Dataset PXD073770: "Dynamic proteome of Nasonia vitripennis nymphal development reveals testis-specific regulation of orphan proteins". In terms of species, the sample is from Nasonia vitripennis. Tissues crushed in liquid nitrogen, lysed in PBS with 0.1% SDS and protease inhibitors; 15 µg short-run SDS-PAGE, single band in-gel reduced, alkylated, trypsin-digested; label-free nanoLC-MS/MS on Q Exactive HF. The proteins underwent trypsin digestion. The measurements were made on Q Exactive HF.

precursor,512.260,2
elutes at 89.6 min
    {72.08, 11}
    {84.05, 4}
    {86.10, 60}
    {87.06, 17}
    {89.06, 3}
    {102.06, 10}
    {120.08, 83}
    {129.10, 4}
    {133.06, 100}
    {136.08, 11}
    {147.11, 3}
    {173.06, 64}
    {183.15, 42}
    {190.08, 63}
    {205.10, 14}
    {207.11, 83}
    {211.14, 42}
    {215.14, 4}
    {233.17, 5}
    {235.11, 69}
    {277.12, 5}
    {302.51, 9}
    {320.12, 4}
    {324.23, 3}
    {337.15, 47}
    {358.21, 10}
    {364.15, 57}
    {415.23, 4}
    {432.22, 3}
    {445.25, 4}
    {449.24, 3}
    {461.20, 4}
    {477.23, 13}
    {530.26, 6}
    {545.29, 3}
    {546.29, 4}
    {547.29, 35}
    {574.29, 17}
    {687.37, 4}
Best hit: SFELPIFGN [99%]
Molecular formula: C49H70N10O14
Calculated mass: 1022.5073 Da
Matched intensity: 93%
Neutral mass: 1022.505 Da
Termini: one end was not made by the enzyme
Order not shown by the fragments: S1-F2
Ion assignments:
mz,ion
133.06,y1
190.08,y2
337.15,y3
547.29,y5
235.11,b2
364.15,b3
477.23,b4
574.29,b5
687.37,b6
173.06,y2-NH3
320.12,y3-NH3
530.26,y5-NH3
207.11,a2
449.24,a4
546.29,a5
183.15,int LP-CO
205.10,int FG
211.14,int LP
277.12,int FE
324.23,int LPI
358.21,int PIF
415.23,int PIFG
84.05,immonium E-H2O
86.10,immonium L/I
87.06,immonium N
102.06,immonium E
120.08,immonium F